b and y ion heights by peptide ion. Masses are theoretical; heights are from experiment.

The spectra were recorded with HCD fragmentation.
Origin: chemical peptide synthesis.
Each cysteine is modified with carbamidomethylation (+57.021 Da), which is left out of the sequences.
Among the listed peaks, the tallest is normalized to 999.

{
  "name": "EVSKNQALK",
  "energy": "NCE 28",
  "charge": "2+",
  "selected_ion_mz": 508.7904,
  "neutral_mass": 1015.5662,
  "mass": [147.1128, 229.1183, 260.1969, 394.7349, 573.3355, 788.4625, 870.4680],
  "height": [999, 151, 498, 200, 174, 729, 436],
  "ion": ["y1", "b2", "y2", "y7^2+", "y5", "y7", "b8"]
}

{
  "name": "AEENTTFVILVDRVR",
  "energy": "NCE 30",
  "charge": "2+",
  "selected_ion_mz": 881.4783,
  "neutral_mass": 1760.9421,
  "mass": [175.1190, 201.0870, 274.1874, 330.1296, 430.2885, 435.7796, 444.1725, 485.3138, 545.2202, 545.3154, 558.8480, 609.3719, 644.3839, 646.2679, 659.8957, 716.9172, 757.4679, 781.4385, 793.3363, 845.9598, 870.5519, 892.4047, 969.6204, 1005.4888, 1116.6888, 1118.5729, 1217.7365, 1332.6682, 1488.7693, 1561.8696, 1587.8376],
  "height": [516, 298, 165, 121, 999, 28, 77, 43, 100, 68, 76, 98, 67, 49, 102, 395, 109, 652, 68, 45, 144, 101, 80, 56, 81, 30, 64, 16, 42, 14, 55],
  "ion": ["y1", "b2", "y2", "b3", "y3", "y7^2+", "b4", "y8^2+", "b5", "y4", "y9^2+", "y10^2+", "y5", "b6", "y11^2+", "y12^2+", "y6", "y13^2+", "b7", "y14^2+", "y7", "b8", "y8", "b9", "y9", "b10", "y10", "b12", "b13", "y13", "b14"]
}

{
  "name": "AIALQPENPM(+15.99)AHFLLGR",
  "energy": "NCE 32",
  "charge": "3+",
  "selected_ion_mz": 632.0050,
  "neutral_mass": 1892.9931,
  "mass": [175.1190, 185.1284, 232.1404, 256.1656, 345.2245, 369.2496, 371.7216, 407.2401, 458.3085, 480.7578, 529.2842, 586.3057, 605.3770, 650.8270, 699.3533, 742.4359, 763.3826, 813.4730, 819.9247, 855.4432, 960.5084, 1057.5612, 1171.6041, 1300.6467, 1397.6995],
  "height": [40, 841, 131, 922, 94, 148, 17, 11, 108, 32, 468, 308, 162, 68, 999, 157, 16, 133, 9, 21, 25, 243, 58, 19, 75],
  "ion": ["y1", "b2", "y2", "b3", "y3", "b4", "y6^2+", "y7^2+", "y4", "y8^2+", "y9^2+", "y10^2+", "y5", "y11^2+", "y12^2+", "y6", "y13^2+", "y7", "y14^2+", "y15^2+", "y8", "y9", "y10", "y11", "y12"]
}

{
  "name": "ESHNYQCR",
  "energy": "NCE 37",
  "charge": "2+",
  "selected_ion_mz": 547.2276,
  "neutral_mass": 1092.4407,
  "mass": [175.1190, 335.1496, 439.1903, 463.2082, 626.2715, 740.3145, 877.3734],
  "height": [534, 138, 389, 139, 502, 999, 133],
  "ion": ["y1", "y2", "y6^2+", "y3", "y4", "y5", "y6"]
}

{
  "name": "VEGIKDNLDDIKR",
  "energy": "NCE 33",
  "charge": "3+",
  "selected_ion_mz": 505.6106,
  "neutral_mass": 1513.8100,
  "mass": [175.1190, 208.6526, 229.1183, 266.1661, 286.1397, 303.2139, 323.6796, 378.6980, 380.2216, 399.2238, 416.2980, 435.2400, 437.2431, 492.7535, 494.7565, 527.3188, 531.3250, 558.8040, 615.3461, 642.3457, 643.8568, 646.3519, 708.3781, 756.3887, 759.4359, 869.4727, 873.4789, 984.4996, 988.5058, 1116.6007],
  "height": [385, 222, 554, 122, 144, 191, 64, 8, 38, 17, 317, 3, 36, 4, 65, 7, 390, 825, 96, 28, 999, 473, 606, 149, 99, 8, 171, 19, 340, 100],
  "ion": ["y1", "y3^2+", "b2", "y4^2+", "b3", "y2", "y5^2+", "b7^2+", "y6^2+", "b4", "y3", "b8^2+", "y7^2+", "b9^2+", "y8^2+", "b5", "y4", "y9^2+", "y10^2+", "b6", "y11^2+", "y5", "y12^2+", "b7", "y6", "b8", "y7", "b9", "y8", "y9"]
}